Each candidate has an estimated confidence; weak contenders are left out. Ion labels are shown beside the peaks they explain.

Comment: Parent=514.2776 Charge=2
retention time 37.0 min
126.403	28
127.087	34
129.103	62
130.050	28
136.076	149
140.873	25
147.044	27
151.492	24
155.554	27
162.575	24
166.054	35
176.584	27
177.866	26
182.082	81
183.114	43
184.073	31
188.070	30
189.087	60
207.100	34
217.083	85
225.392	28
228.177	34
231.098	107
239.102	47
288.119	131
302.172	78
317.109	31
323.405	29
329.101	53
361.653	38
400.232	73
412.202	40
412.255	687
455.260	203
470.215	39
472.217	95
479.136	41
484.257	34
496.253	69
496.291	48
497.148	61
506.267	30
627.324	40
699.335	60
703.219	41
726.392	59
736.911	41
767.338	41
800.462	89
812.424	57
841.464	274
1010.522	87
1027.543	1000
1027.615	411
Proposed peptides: no reliable match
Measured neutral mass: 1026.541 Da

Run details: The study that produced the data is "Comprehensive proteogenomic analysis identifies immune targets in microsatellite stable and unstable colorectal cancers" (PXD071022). The sample was taken from Homo sapiens. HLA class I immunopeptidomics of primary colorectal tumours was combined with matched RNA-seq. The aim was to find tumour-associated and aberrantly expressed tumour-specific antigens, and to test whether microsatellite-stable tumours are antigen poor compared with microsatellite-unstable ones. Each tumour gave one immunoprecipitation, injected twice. Experimental condition: material: primary tumor tissue (large intestine); clinical group: colorectal adenocarcinoma; extract: HLA class I peptides (W6/32 immunoprecipitation). These peptides were analyzed without prior protease digestion. The mass spectrometer used for acquisition was Orbitrap Ascend.